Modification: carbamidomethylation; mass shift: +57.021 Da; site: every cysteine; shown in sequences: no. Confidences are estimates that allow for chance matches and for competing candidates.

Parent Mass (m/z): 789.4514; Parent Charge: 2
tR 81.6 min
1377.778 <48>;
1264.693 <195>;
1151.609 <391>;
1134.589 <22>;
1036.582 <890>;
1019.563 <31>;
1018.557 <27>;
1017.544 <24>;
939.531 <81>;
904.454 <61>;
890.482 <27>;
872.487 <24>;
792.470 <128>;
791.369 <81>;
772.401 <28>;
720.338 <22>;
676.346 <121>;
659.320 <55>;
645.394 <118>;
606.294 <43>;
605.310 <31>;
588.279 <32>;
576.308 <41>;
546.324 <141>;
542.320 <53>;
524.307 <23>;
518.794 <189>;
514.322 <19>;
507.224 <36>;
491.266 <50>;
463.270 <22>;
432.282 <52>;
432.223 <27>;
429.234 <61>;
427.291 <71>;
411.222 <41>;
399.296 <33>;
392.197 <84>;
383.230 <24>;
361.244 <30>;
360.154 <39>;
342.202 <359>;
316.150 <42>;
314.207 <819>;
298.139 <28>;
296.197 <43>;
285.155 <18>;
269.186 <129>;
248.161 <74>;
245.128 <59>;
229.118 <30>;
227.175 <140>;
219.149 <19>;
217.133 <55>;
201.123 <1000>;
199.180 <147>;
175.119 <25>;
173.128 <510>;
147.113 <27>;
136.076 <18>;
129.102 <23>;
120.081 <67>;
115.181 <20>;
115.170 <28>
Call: SLLLDPFFVNAITK, probability 99%
Modified residues: none
Formula: C76H120N16O20
Calculated mass: 1576.8865 Da
Explained intensity: 86%
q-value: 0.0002
Taxon: Psylliodes chrysocephalus
Neutral mass: 1576.888 Da
Order taken from the database: S1-L2
Peak labels:
| m/z | ion |
|---|---|
| 147.113 | y1 |
| 248.161 | y2 |
| 361.244 | y3 |
| 432.282 | y4 |
| 546.324 | y5 |
| 645.394 | y6 |
| 939.531 | y8 |
| 1036.582 | y9 |
| 518.794 | y9++ |
| 1151.609 | y10 |
| 576.308 | y10++ |
| 1264.693 | y11 |
| 1377.778 | y12 |
| 201.123 | b2 |
| 314.207 | b3 |
| 427.291 | b4 |
| 542.320 | b5 |
| 129.102 | y1-H2O |
| 1019.563 | y9-NH3 |
| 1134.589 | y10-NH3 |
| 296.197 | b3-H2O |
| 524.307 | b5-H2O |
| 173.128 | a2 |
| 399.296 | a4 |
| 514.322 | a5 |
| 199.180 | internal-LL-CO |
| 217.133 | internal-PF-CO |
| 227.175 | internal-LL |
| 229.118 | internal-LD |
| 245.128 | internal-PF |
| 285.155 | internal-VNA |
| 342.202 | internal-LLD |
| 360.154 | internal-DPF |
| 392.197 | internal-PFF |
| 432.223 | internal-FVNA |
| 491.266 | internal-PFFV |
| 507.224 | internal-DPFF |
| 605.310 | internal-PFFVN |
| 676.346 | internal-PFFVNA |
| 120.081 | immonium F |

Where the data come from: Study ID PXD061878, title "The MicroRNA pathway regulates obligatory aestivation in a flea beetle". Taxon: Psylliodes chrysocephalus. Sample details: material: whole body, adult females (pool of 4). The digestion used trypsin. Acquired on Q Exactive with HCD.